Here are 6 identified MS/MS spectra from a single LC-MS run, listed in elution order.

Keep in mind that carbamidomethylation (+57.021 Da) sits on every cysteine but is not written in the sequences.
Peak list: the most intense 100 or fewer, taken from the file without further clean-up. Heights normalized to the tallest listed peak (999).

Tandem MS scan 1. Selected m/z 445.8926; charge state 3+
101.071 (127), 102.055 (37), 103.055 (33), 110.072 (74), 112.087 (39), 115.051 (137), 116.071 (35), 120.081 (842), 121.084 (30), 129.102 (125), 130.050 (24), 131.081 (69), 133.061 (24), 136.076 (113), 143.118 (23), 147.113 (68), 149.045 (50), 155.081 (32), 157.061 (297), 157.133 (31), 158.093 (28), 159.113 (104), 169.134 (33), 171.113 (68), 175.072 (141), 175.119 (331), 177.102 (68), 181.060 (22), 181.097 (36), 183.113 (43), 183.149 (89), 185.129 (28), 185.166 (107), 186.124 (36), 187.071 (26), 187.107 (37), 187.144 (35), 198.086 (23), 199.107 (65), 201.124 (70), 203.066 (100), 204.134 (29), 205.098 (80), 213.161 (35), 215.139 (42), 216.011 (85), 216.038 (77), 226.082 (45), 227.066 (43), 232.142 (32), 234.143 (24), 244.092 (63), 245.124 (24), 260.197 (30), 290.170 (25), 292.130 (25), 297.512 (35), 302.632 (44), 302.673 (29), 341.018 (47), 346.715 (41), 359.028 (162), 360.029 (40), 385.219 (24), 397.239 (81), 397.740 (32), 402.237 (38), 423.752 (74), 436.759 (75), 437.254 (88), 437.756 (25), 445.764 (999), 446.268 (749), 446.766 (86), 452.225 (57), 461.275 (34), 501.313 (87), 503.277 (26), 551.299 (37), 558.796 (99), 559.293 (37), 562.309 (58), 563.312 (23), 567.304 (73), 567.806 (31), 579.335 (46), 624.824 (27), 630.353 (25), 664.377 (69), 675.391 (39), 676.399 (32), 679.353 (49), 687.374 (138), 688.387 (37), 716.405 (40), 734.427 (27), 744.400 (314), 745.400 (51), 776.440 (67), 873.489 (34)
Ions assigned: 175.12 y1 +R | 579.34 y4 +TFR | 290.17 y4++ | 346.72 y5++ +L | 397.24 y6++ +T | 503.28 y8++ +DP | 567.30 y9++ +Q | 624.82 y10++ +D | 203.07 b2 +SD | 158.09 y1-NH3 | 562.31 y4-NH3 | 675.39 y5-NH3 | 776.44 y6-NH3 | 873.49 y7-NH3 | 436.76 y7-H2O++ | 437.25 y7-NH3++ | 558.80 y9-NH3++ | 175.07 a2 | 716.41 PTLTFR internal | 101.07 imm Q | 112.09 imm R-NH3 | 120.08 imm F | 121.08 imm F iso1 | 397.74 y6++ iso1 | 437.76 y7-NH3++ iso1 | 559.29 y9-NH3++ iso1 | 563.31 y4-NH3 iso1 | 567.81 y9++ iso1 | 676.40 y5-NH3 iso1
Match: SDQDPTLTFRR [high, 99%]
Cleavages seen: 7 of 10
Probably co-isolated: FGGEVNIR, 2+, precursor 446.24. Ions: 205.10 b2 | 501.31 y4 | 630.35 y5 | 687.37 y6 | 744.40 y7

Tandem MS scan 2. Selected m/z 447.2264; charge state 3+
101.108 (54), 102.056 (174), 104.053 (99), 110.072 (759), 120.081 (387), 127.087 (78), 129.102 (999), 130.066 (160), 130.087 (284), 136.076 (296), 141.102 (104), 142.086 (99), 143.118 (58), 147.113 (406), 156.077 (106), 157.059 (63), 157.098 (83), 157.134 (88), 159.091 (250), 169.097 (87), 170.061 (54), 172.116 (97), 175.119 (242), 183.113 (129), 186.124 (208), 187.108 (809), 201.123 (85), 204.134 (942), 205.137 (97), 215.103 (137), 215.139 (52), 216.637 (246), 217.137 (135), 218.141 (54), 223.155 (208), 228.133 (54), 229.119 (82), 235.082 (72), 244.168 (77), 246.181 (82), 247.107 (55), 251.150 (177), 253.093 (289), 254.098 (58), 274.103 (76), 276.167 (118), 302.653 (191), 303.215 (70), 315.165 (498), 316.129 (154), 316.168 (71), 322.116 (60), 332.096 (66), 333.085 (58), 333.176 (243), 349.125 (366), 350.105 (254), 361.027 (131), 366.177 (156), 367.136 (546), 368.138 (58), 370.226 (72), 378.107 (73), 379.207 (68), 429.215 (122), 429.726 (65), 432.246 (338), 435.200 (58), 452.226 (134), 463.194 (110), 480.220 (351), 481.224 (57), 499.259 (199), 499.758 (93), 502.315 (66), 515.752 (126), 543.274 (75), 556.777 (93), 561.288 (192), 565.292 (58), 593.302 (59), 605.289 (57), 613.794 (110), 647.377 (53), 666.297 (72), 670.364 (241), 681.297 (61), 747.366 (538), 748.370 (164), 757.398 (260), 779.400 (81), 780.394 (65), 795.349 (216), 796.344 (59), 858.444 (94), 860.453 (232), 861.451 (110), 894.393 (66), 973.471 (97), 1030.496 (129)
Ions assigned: 147.11 y1 +K | 204.13 y2 +G | 333.18 y3 +E | 432.25 y4 +V | 561.29 y5 +E | 747.37 y6 +W | 860.45 y7 +I | 499.26 y8++ +H | 556.78 y9++ +D | 613.79 y10++ +N | 228.13 b2 +IN | 480.22 b4 +DH | 593.30 b5 +I | 129.10 y1-H2O | 130.09 y1-NH3 | 186.12 y2-H2O | 187.11 y2-NH3 | 543.27 y5-H2O | 463.19 b4-NH3 | 315.17 a3 | 452.23 a4 | 366.18 DHI internal | 367.14 NDH internal | 429.22 IWE internal | 101.11 imm K | 102.06 imm E | 110.07 imm H | 159.09 imm W | 205.14 y2 iso1 | 316.17 a3 iso1 | 368.14 NDH internal iso1 | 481.22 b4 iso1 | 499.76 y8++ iso1 | 748.37 y6 iso1 | 861.45 y7 iso1
Match: INDHIWEVEGK [high, 99%]
Cleavages seen: 10 of 10; Protein match: Translationally controlled tumor protein (EmuJ_000058000, A0A087VXE6); Protein's organism: Echinococcus multilocularis

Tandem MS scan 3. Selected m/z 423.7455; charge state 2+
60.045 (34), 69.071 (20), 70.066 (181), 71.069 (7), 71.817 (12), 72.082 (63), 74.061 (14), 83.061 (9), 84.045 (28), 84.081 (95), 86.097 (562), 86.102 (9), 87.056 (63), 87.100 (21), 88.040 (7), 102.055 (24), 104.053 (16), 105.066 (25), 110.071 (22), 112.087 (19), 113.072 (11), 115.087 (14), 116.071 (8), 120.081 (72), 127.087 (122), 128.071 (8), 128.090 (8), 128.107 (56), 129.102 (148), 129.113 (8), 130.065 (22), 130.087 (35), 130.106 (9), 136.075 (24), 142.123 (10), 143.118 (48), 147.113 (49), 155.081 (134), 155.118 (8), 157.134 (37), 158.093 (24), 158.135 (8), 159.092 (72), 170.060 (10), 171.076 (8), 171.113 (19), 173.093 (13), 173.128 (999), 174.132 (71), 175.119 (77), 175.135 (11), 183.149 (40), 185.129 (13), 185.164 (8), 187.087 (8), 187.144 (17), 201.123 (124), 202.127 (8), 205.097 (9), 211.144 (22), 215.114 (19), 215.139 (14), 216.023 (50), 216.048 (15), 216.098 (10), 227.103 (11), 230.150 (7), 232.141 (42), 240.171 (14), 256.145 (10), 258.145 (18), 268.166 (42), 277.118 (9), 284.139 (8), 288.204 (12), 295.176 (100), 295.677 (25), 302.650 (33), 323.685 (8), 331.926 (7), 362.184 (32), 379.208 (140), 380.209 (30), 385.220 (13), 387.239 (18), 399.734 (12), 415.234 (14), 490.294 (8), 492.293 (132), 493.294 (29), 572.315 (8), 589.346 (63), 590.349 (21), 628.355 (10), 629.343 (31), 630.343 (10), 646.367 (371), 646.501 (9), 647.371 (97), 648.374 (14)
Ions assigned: 175.12 y1 +R | 232.14 y2 +G | 379.21 y3 +F | 492.29 y4 +L | 589.35 y5 +P | 295.18 y5++ | 646.37 y6 +G | 323.69 y6++ | 201.12 b2 +SI | 258.15 b3 +G | 158.09 y1-NH3 | 215.11 y2-NH3 | 362.18 y3-NH3 | 572.32 y5-NH3 | 629.34 y6-NH3 | 60.05 a1 | 173.13 a2 | 230.15 a3 | 415.23 precursor-NH3++ | 127.09 GP-CO internal | 143.12 IG-CO internal | 155.08 GP internal | 171.11 IG internal | 183.15 PL-CO internal | 205.10 FG internal | 211.14 PL internal | 268.17 IGP internal | 70.07 imm P | 86.10 imm L/I | 112.09 imm R-NH3 | 120.08 imm F | 129.11 imm R | 71.07 imm P iso1 | 87.10 imm L/I iso1 | 128.09 GP-CO internal iso1 | 174.13 a2 iso1 | 175.14 a2 iso2 | 202.13 b2 iso1 | 295.68 y5++ iso1 | 380.21 y3 iso1 | 493.29 y4 iso1 | 590.35 y5 iso1 | 630.34 y6-NH3 iso1 | 647.37 y6 iso1 | 648.37 y6 iso2
Match: SIGPLFGR [high, 99%]
Cleavages seen: 6 of 7; Protein match: ADP-ribosylhydrolase ARH3 (EmuJ_001181500, A0A068Y1A1); Protein's organism: Echinococcus multilocularis

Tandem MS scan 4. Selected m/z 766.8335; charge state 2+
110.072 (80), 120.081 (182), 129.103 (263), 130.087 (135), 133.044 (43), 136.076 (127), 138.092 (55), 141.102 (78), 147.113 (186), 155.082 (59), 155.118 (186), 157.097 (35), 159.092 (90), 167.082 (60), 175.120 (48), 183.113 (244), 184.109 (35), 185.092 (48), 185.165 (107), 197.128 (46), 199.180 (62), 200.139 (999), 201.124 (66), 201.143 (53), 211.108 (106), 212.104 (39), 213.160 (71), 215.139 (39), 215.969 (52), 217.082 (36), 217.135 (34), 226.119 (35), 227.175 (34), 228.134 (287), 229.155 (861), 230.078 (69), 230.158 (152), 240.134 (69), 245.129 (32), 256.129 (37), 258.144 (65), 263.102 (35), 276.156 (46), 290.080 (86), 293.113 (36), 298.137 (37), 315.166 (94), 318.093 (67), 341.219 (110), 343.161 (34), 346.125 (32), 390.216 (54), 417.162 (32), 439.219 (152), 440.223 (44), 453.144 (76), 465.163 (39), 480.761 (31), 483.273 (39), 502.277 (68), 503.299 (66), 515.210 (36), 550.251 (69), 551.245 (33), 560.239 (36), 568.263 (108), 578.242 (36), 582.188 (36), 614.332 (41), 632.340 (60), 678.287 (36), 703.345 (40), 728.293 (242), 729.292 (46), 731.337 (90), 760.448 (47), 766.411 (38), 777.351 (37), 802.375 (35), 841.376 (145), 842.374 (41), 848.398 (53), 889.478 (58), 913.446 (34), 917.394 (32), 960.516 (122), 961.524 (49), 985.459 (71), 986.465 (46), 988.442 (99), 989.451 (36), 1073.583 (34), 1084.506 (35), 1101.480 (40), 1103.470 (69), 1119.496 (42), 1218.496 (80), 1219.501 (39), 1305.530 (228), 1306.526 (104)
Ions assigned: 147.11 y1 +K | 276.16 y2 +E | 439.22 y3 +Y | 568.26 y4 +E | 728.29 y5 +C | 841.38 y6 +L | 988.44 y7 +F | 1103.47 y8 +D | 1218.50 y9 +D | 1305.53 y10 +S | 228.13 b2 +NL | 315.17 b3 +S | 129.10 y1-H2O | 130.09 y1-NH3 | 258.14 y2-H2O | 550.25 y4-H2O | 211.11 b2-NH3 | 298.14 b3-NH3 | 200.14 a2 | 183.11 LS-H2O internal | 201.12 LS internal | 263.10 DF internal | 290.08 CE internal | 293.11 EY internal | 318.09 SDD internal | 453.14 CEY internal | 465.16 SDDF internal | 582.19 CEYE internal | 120.08 imm F | 133.04 imm C(cam) | 136.08 imm Y | 201.14 a2 iso1 | 440.22 y3 iso1 | 729.29 y5 iso1 | 842.37 y6 iso1 | 989.45 y7 iso1 | 1219.50 y9 iso1 | 1306.53 y10 iso1
Match: NLSDDFLCEYEK [high, 99%]
Cleavages seen: 10 of 11; Protein match: NADH ubiquinone oxidoreductase 42 kDa subunit (EmuJ_000345800, A0A068Y1X2); Protein's organism: Echinococcus multilocularis

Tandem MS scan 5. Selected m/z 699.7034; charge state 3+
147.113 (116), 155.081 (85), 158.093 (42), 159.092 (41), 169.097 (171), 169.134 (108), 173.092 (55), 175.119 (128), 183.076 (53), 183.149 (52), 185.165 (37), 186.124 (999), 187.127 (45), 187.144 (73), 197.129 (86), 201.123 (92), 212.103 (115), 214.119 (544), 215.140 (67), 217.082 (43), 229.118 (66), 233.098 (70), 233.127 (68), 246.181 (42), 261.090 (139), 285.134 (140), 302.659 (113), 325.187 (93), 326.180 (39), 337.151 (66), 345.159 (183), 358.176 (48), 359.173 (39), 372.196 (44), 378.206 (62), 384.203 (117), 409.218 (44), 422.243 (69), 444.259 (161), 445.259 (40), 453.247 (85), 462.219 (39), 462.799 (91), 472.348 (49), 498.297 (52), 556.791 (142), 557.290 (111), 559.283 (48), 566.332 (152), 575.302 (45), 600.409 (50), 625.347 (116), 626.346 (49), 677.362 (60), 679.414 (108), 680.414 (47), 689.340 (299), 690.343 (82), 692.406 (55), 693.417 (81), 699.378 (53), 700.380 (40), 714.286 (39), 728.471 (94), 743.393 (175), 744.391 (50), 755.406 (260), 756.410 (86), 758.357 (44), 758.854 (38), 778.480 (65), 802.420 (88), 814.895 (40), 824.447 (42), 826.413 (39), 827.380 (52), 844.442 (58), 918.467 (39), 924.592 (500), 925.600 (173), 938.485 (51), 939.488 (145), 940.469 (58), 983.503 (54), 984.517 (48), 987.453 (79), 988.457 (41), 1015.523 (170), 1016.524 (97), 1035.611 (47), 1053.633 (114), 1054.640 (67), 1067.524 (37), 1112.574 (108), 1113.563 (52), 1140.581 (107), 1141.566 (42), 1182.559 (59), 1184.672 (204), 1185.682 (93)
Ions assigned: 147.11 y1 +K | 462.22 y4 +EEG | 575.30 y5 +L | 743.39 y7 +PA | 372.20 y7++ | 844.44 y8 +T | 229.12 b2 +VE | 498.30 b4 +LR | 692.41 b6 +PP | 1140.58 b10 | 186.12 y2-H2O | 938.49 b17-H2O++ | 201.12 a2 | 1112.57 a10 | 187.13 y2-H2O iso1 | 744.39 y7 iso1
Match: VELRPPTMSELTPALEEGK [fairly high, 90%]
Cleavages seen: 9 of 18; Protein match: Lethal 2 06225 (EmuJ_000125000, A0A087VZ89); Protein's organism: Echinococcus multilocularis
Probably co-isolated: NVMEPVQQLLVK, 2+, precursor 699.40. Ions: 214.12 b2 | 246.18 y2 | 345.16 b3 | 472.35 y4 | 600.41 y5 | 924.59 y8 | 1053.63 y9 | 1184.67 y10

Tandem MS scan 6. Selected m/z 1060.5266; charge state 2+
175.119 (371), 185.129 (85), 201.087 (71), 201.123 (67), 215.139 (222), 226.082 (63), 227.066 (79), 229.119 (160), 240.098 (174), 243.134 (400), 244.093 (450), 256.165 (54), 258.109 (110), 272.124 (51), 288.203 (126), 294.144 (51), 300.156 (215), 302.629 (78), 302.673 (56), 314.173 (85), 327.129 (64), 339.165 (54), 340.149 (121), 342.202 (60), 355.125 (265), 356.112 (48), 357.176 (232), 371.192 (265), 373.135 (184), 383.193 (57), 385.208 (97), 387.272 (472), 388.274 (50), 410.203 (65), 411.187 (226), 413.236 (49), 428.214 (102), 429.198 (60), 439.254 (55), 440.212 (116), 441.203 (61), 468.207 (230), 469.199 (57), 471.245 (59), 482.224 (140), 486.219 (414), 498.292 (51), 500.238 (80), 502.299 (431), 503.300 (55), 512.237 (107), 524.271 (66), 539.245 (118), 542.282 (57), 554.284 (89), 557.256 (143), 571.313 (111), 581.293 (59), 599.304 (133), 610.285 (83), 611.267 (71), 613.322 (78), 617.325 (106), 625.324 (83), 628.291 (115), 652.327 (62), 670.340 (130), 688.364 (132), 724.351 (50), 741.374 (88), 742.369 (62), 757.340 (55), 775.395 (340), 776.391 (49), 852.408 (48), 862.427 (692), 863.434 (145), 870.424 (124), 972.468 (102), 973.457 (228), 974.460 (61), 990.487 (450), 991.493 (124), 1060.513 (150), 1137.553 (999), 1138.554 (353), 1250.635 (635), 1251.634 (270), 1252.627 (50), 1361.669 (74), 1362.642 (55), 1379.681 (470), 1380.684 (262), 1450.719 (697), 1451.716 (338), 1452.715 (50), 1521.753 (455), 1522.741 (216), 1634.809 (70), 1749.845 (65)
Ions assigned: 175.12 y1 +R | 288.20 y2 +L | 387.27 y3 +V | 502.30 y4 +D | 617.33 y5 +D | 688.36 y6 +A | 775.40 y7 +S | 862.43 y8 +S | 990.49 y9 +Q | 1137.55 y10 +F | 1250.64 y11 +L | 1379.68 y12 +E | 1450.72 y13 +A | 1521.75 y14 +A | 243.13 b2 +LE | 371.19 b3 +Q | 486.22 b4 +D | 599.30 b5 +L | 670.34 b6 +A | 741.37 b7 +A | 870.42 b8 +E | 972.47 y9-H2O | 973.46 y9-NH3 | 1361.67 y12-H2O | 1362.64 y12-NH3 | 468.21 b4-H2O | 581.29 b5-H2O | 652.33 b6-H2O | 724.35 b7-NH3 | 852.41 b8-H2O | 215.14 a2 | 185.13 LA internal | 201.09 AE internal | 201.12 DL-CO internal | 229.12 DL internal | 240.10 EQ-H2O internal | 244.09 QD internal | 256.17 LAA internal | 258.11 EQ internal | 272.12 AAE internal | 300.16 DLA internal | 314.17 AEL internal | 355.13 EQD-H2O internal | 357.18 QDL internal | 373.14 EQD internal | 385.21 LAAE internal | 428.21 QDLA internal | 388.27 y3 iso1 | 503.30 y4 iso1 | 776.39 y7 iso1 | 863.43 y8 iso1 | 974.46 y9-NH3 iso1 | 991.49 y9 iso1 | 1138.55 y10 iso1 | 1251.63 y11 iso1 | 1252.63 y11 iso2 | 1380.68 y12 iso1 | 1451.72 y13 iso1 | 1452.72 y13 iso2
Match: LEQDLAAELFQSSADDVLR [high, 99%]
Cleavages seen: 17 of 18; Protein match: Endophilin B2 (EmuJ_000060900, A0A087VXH4); Protein's organism: Echinococcus multilocularis

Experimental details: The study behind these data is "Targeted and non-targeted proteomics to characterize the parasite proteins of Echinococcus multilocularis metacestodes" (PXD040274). Material from Echinococcus multilocularis was analysed. Conditions of this sample: material: metacestode vesicle tissue; method: nanoLC C18, Q Exactive, data-dependent label-free. Peptides were generated by digestion with trypsin. The spectra were recorded with HCD fragmentation.